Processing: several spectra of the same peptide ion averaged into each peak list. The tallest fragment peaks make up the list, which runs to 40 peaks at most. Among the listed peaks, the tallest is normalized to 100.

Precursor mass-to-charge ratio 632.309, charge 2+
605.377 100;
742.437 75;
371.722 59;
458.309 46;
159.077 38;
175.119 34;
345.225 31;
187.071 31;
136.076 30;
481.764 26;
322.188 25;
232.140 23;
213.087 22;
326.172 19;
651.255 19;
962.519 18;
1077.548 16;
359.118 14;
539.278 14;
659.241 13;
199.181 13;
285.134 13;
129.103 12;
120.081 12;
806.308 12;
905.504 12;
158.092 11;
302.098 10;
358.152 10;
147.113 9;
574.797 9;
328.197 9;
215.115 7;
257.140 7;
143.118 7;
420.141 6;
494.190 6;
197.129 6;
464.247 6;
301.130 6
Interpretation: DADGYHFILGR (very high)
Formula: C57H82N16O17
Theoretical neutral mass: 1262.6044 Da
From protein: Propionate--CoA ligase (prpE, P77495)
Location: 483-493
Species: Escherichia coli
Stretches of unproven order: none
Assignments: {"120.081": "imm F", "136.076": "imm Y", "158.092": "y1-NH3", "159.077": "a2", "175.119": "y1", "187.071": "b2", "215.115": "y2-NH3", "232.140": "y2", "257.140": "internal HF-CO", "285.134": "internal HF", "301.130": "internal YH", "302.098": "b3", "328.197": "y3-NH3", "345.225": "y3", "358.152": "internal GYH", "359.118": "b4", "371.722": "y6 2+", "458.309": "y4", "481.764": "y8 2+", "539.278": "y9 2+", "574.797": "y10 2+", "605.377": "y5", "659.241": "b6", "742.437": "y6", "806.308": "b7", "905.504": "y7", "962.519": "y8", "1077.548": "y9"}

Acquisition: The origin of the sample is Escherichia coli. The fragmentation method was HCD.